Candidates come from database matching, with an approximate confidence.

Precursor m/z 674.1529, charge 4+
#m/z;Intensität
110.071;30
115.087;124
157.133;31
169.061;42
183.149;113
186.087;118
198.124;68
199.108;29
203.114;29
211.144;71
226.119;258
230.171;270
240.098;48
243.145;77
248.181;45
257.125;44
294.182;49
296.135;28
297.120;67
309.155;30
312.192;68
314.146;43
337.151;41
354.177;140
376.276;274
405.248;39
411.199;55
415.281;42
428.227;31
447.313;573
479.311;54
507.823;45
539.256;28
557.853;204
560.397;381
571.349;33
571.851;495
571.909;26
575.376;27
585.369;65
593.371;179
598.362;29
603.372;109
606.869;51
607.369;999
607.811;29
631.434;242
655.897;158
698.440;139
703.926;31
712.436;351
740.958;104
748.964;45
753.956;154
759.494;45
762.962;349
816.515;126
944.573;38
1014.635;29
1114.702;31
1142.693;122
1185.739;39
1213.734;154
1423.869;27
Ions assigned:
internal PI-28: 183.15
internal QG: 186.09
internal PQ-28: 198.12
internal TP: 199.11
internal PI: 211.14
internal PQ: 226.12
intact tag: 230.17
internal QQ: 257.13
internal PIT-18: 294.18
internal PIT: 312.19
internal QGQ: 314.15
internal PQQ: 354.18
y1: 376.28
internal PQQG: 411.20
b3^2: 415.28
y2: 447.31
b4^2: 479.31
b5^2: 507.82
internal PQQGQ: 539.26
y3: 560.40
b6^2: 571.85
b7-18^2: 598.36
b7^2: 607.37
y4: 631.43
b8^2: 655.90
b9-17^2: 703.93
b9^2: 712.44
b10-18^2: 753.96
y5: 759.49
b10^2: 762.96
y6: 816.52
y7: 944.57
b5: 1014.64
a6: 1114.70
b6: 1142.69
a7: 1185.74
b7: 1213.73
b9: 1423.87
Call: (+229.16)-LK(+229.16)EQGQAPITPQQGQALAK(+229.16), probability 99%
Modified residues: a TMT 6/10/11-plex tag on the N-terminus, a TMT 6/10/11-plex tag on K2 and a TMT 6/10/11-plex tag on K19
Theoretical neutral mass: 2692.5844 Da
Error: -0.7 ppm
Matched intensity: 79%
Source protein: Rho-related GTP-binding protein RhoG (RHOG, P84095)
Residues: 129-147

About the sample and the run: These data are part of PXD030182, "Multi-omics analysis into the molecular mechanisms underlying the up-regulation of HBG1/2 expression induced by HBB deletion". Species sampled: Homo sapiens. Sample details: strain: HUDEP2; material: cells; mixed conditions: wild type and HBB knockout. For digestion, trypsin was used. Note that the data were acquired on LTQ Orbitrap with HCD fragmentation.